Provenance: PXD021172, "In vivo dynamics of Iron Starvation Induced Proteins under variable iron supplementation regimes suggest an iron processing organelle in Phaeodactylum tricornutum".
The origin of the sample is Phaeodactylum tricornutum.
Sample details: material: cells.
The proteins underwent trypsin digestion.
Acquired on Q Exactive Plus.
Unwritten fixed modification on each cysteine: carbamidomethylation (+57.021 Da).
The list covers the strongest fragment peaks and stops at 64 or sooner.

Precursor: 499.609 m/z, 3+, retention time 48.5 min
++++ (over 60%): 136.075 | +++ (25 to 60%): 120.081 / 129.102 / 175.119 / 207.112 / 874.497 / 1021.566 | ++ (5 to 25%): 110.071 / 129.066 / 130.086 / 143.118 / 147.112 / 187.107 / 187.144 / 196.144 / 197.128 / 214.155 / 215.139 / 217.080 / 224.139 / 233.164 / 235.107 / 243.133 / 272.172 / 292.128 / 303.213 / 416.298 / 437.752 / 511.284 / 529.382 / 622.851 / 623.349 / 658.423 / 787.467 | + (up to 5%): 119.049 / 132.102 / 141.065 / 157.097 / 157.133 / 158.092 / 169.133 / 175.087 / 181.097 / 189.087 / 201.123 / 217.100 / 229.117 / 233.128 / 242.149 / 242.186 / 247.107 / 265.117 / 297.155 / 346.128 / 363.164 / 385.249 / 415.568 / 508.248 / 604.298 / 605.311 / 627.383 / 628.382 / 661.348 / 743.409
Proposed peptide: AYQIFSEEILKR - 0.99
Modified residues: none; Formula: C69H109N17O20; Calculated mass: 1495.8035 Da; Intensity explained: 68%; Stretches of unproven order: A1-Y2
Matched peaks: 175.12 is y1 | 303.21 is y2 | 416.30 is y3 | 529.38 is y4 | 658.42 is y5 | 787.47 is y6 | 874.50 is y7 | 437.75 is y7(2+) | 1021.57 is y8 | 511.28 is y8(2+) | 235.11 is b2 | 363.16 is b3 | 158.09 is y1-NH3 | 622.85 is y10-H2O(2+) | 623.35 is y10-NH3(2+) | 605.31 is b5-H2O | 207.11 is a2 | 189.09 is SE-CO internal | 214.16 is QI-CO internal | 215.14 is EI-CO internal | 217.08 is SE internal | 242.15 is QI internal | 242.19 is LK internal | 243.13 is EI internal | 292.13 is YQ internal | 120.08 is imm(F) | 136.08 is imm(Y)